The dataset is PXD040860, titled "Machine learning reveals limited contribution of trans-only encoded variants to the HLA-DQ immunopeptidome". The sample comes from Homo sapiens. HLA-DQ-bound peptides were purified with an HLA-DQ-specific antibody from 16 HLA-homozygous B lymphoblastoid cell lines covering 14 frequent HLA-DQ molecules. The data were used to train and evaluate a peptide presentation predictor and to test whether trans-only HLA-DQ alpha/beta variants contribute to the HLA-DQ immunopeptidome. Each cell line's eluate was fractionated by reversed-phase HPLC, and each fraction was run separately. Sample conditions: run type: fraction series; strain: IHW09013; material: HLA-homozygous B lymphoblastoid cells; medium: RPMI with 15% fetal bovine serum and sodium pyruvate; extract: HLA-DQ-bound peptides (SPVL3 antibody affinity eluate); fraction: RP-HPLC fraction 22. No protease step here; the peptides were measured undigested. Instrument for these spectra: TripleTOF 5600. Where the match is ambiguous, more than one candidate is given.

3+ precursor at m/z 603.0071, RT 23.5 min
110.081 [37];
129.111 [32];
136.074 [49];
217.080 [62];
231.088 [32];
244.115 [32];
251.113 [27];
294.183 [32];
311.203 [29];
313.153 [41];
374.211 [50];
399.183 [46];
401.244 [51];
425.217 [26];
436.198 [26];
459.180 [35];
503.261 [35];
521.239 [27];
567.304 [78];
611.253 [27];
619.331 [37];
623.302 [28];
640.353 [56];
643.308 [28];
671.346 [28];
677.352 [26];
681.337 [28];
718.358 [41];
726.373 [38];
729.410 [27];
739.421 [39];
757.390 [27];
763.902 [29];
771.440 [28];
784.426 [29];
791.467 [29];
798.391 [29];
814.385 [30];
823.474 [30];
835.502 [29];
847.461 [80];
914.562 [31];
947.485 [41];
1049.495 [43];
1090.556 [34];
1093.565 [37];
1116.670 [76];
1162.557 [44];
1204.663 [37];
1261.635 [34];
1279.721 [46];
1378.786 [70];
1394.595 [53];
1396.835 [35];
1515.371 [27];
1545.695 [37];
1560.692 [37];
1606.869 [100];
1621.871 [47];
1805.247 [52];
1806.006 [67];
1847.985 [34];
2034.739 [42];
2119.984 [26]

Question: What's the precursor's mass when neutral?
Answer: That works out to 1805.999 Da: (m/z − 1.00728) × 3.

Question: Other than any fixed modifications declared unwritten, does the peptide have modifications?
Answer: None.

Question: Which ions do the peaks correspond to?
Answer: 136.074 [imm Y], 294.183 [y2+], 374.211 [y6++], 619.331 [y5+], 640.353 [y11++], 729.410 [y6-H2O+], 739.421 [y13++], 757.390 [b14++], 847.461 [y15++], 947.485 [b9+], 1116.670 [y10+], 1279.721 [y11+], 1378.786 [y12+], 1606.869 [y14+]

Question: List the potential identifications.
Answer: ISEVVYGAKLQPLDFK - 99%

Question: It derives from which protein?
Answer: Antithrombin-III (SERPINC1, P41361, Bos taurus), residues 194 to 209.

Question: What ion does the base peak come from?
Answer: m/z 1606.869: y14+, the last 14 residues (EVVYGAKLQPLDFK), charge 1+.